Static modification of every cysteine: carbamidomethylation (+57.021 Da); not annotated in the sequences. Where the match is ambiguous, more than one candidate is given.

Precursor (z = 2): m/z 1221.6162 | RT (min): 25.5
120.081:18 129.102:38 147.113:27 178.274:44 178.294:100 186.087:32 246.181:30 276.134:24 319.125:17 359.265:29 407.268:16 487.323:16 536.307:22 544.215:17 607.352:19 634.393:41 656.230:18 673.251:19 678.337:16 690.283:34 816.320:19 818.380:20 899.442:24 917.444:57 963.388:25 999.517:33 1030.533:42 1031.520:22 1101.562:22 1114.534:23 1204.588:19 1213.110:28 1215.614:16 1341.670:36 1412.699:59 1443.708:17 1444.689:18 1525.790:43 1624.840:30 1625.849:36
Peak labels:
147.113: y1 +K
246.181: y2 +V
359.265: y3 +I
487.323: y4 +Q
634.393: y5 +F
999.517: y8 +YSD
1114.534: y9 +D
1341.670: y11 +NL
1412.699: y12 +A
1525.790: y13 +I
1624.840: y14 +V
186.087: b2 +AN
690.283: b6
818.380: b7 +K
917.444: b8 +V
1030.533: b9 +I
1101.562: b10 +A
1215.614: b11 +N
1443.708: b13 +LD
129.102: y1-H2O
544.215: b5-NH3
673.251: b6-NH3
899.442: b8-H2O
1213.110: precursor-NH3^2
276.134: int(FQ)
120.081: immonium F
1625.849: y14 iso1
Rank 1: ANFNNEKVIANLDYSDFQIVK [near certain]
PTMs: none | Error: -2.0 ppm | Share of listed intensity explained: 70% | Backbone bonds with an ion: 14 of 20 | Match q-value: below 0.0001 | Residues whose order the peaks leave open: A1-N2, F3-E6, Y14-D16

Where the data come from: Sample organism: Mus musculus. Conditions of this sample: material: chromatoid body from testis; genotype: control (Smg6 floxed, Ngn3-Cre negative); extract: DDX4 immunoprecipitation (chromatoid body isolation). Digestion enzyme: trypsin. Run on LTQ Orbitrap Elite, fragmented with HCD.